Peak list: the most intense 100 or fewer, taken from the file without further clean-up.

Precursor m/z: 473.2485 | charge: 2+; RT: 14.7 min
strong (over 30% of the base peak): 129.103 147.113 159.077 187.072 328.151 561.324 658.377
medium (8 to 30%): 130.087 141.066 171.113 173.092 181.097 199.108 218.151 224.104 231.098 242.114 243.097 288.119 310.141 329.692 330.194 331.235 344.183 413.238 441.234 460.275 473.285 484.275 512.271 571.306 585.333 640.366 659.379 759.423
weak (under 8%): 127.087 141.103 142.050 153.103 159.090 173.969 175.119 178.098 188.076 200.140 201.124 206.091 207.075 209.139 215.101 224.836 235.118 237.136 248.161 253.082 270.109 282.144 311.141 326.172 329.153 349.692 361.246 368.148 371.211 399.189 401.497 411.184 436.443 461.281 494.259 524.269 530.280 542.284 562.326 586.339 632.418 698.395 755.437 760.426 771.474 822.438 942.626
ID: DATPTELAK
Confidence in the match: very strong, 99%
Monoisotopic mass: 944.4815 Da
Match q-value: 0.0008
Protein match: Vitamin D-binding protein (GC, P02774)
Taxon: Homo sapiens
Order taken from the database: D1-A2
Identified fragments: 147.11 = y1; 218.15 = y2; 331.24 = y3; 460.28 = y4; 561.32 = y5; 658.38 = y6; 329.69 = y6 2+; 759.42 = y7; 187.07 = b2; 288.12 = b3; 129.10 = y1-H2O; 130.09 = y1-NH3; 200.14 = y2-H2O; 201.12 = y2-NH3; 640.37 = y6-H2O; 371.21 = y7-H2O 2+; 270.11 = b3-H2O; 159.08 = a2; 171.11 = int(TP-CO); 173.09 = int(AT); 181.10 = int(TP-H2O); 199.11 = int(TP); 231.10 = int(TE); 310.14 = int(PTE-H2O); 326.17 = int(TEL-H2O); 328.15 = int(PTE); 344.18 = int(TEL); 441.23 = int(PTEL); 512.27 = int(PTELA); 188.08 = b2 isotope; 329.15 = int(PTE) isotope; 330.19 = y6 2+ isotope; 461.28 = y4 isotope; 562.33 = y5 isotope; 659.38 = y6 isotope; 760.43 = y7 isotope

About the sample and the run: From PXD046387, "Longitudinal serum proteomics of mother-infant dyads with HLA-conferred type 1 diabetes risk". The biological source of the sample is Homo sapiens. The sample: material: serum; clinical group: HLA-conferred type 1 diabetes risk. The digest was prepared with trypsin. Mass spectrometer Q Exactive HF, fragmentation HCD.